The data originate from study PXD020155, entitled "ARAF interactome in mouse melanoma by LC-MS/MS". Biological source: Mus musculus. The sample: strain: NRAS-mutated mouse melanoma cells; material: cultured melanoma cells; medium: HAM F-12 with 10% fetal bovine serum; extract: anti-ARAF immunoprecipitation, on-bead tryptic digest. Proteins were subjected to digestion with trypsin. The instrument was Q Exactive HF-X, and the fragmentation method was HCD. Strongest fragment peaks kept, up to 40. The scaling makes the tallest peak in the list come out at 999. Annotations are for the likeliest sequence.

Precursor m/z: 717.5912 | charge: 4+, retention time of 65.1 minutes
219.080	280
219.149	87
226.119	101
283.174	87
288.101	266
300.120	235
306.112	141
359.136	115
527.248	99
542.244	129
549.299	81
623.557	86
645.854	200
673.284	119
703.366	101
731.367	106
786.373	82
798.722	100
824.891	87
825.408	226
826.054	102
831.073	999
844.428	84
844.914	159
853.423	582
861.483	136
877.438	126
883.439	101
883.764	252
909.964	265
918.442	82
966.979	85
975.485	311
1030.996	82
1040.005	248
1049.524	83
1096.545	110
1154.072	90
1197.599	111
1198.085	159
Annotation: y10^2+ 645.854 | y11^2+ 703.366 | y14^2+ 853.423 | y15^2+ 909.964 | y16^2+ 975.485 | y17^2+ 1040.005 | y18^2+ 1096.545 | y18^3+ 731.367 | y19^2+ 1154.072 | y20^3+ 798.722 | y21^3+ 831.073 | y23^3+ 883.764 | b2 219.080 | b3 306.112 | y14-NH3^2+ 844.914 | y16-NH3^2+ 966.979 | y17-H2O^2+ 1030.996 | b3-H2O 288.101 | b4-H2O 359.136 | internal-PSD 300.120 | internal-PSDLE 542.244 | internal-PSDLEM 673.284
Proposed peptide: SMSAPSDLEMIGNEDLEFTRANQRR
Estimated confidence: very high
Mods: none
Molecular formula: C117H191N37O43S2
Theoretical neutral mass: 2866.3338 Da
Explained intensity: 72%
Source protein: HECT domain E3 ubiquitin protein ligase 4 (Hectd4, E9Q2E4)
Taxon: Mus musculus
Stretches of unproven order: S1-M2, G12-E14, L16-R25